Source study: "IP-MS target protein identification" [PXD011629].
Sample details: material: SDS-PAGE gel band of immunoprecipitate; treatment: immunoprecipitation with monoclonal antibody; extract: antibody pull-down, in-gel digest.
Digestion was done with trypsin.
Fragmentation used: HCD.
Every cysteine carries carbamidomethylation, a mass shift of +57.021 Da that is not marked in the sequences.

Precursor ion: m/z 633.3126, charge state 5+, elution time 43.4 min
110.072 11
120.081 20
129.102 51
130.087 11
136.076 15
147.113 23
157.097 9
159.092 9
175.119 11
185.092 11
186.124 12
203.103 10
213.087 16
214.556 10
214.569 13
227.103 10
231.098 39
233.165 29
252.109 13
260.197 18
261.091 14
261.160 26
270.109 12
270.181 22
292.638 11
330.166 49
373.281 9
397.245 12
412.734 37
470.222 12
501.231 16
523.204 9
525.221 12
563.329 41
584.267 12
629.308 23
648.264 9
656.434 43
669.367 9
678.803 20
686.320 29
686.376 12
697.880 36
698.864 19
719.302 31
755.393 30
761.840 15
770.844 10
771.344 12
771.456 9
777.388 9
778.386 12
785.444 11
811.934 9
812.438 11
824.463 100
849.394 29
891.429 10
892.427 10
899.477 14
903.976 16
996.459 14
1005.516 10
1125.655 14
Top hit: GKDEAM(+15.99)AIGGHWSPSLDGPDPEKDPSVLIK
How sure: 99%
Lower-ranked matches: none found
Modifications: oxidation on M6; Chemical formula: C138H216N36O47S; Monoisotopic mass: 3161.5339 Da; Precursor mass error: -2.3 ppm; Intensity explained: 44%; Backbone bonds with an ion: 15 of 29; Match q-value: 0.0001; Residues whose order the peaks leave open: G1-K2, D3-A5, I8-S13, P14-S15, P19-D20, P21-K23, P25-V27
Explained peaks: 110.072 is H immonium, 129.102 is y1-H2O, 130.087 is y1-NH3, 147.113 is y1, 159.092 is W immonium, 186.124 is b2, 252.109 is internal GGH, 260.197 is y2, 270.109 is internal DGP, 373.281 is y3, 397.245 is internal PSVL, 470.222 is internal DPEK, 501.231 is b5, 563.329 is y10^2+, 584.267 is b6-CH4SO, 648.264 is b6, 656.434 is y6, 669.367 is y12^2+, 678.803 is b13^2+, 697.880 is y13^2+, 719.302 is b7, 755.393 is y14^2+, 761.840 is b15-H2O^2+, 770.844 is b15^2+, 771.344 is b15^2+ isotope, 771.456 is y7, 811.934 is y15^2+, 812.438 is y15^2+ isotope, 903.976 is y17^2+, 1125.655 is y10